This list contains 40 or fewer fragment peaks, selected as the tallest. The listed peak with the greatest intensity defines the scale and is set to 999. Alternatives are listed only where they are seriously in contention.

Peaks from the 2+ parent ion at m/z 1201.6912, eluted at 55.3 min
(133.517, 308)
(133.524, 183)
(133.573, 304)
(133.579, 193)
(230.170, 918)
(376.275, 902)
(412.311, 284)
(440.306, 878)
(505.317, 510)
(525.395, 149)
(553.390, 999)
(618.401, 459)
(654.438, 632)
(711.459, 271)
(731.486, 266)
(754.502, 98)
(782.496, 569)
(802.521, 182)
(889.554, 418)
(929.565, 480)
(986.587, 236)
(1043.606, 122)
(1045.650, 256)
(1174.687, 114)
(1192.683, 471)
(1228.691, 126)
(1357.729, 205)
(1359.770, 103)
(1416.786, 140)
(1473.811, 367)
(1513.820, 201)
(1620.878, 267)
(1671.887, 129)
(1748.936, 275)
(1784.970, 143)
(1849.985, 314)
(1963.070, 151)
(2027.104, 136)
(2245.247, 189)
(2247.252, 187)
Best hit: [TMT6plex]-PIITGAFGGGQEGVSALLEK[TMT6plex] 0.99
Elemental formula: C103[13C]8H182N24[15N]2O32
Calculated mass: 2401.3623 Da
Error: +2.3 ppm
Intensity explained: 90%
Bonds covered: 16 of 19
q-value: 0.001
Measured neutral mass: 2401.368 Da
Residues whose order the peaks leave open: P1-I2, G10-Q11, G13-V14
Identified fragments: y1 = 376.275 | y2 = 505.317 | y3 = 618.401 | y4 = 731.486 | y5 = 802.521 | y6 = 889.554 | y8 = 1045.650 | y9 = 1174.687 | y11 = 1359.770 | y12 = 1416.786 | y13 = 1473.811 | y14 = 1620.878 | y16 = 1748.936 | y17 = 1849.985 | y18 = 1963.070 | b2 = 440.306 | b3 = 553.390 | b4 = 654.438 | b5 = 711.459 | b6 = 782.496 | b7 = 929.565 | b8 = 986.587 | b9 = 1043.606 | b11 = 1228.691 | b12 = 1357.729 | b14 = 1513.820 | b16 = 1671.887 | b17 = 1784.970 | b19 = 2027.104 | a2 = 412.311 | a3 = 525.395 | a6 = 754.502 | parent-18^2 = 1192.683 | cleaved tag = 230.170

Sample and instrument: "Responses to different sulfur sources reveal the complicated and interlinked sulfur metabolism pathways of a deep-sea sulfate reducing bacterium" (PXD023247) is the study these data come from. Sample: Oceanidesulfovibrio marinus. Recorded for this sample: run type: fraction series; strain: CS1; material: cells. Proteins were subjected to digestion with trypsin. Instrument: Q Exactive Plus; fragmentation: HCD.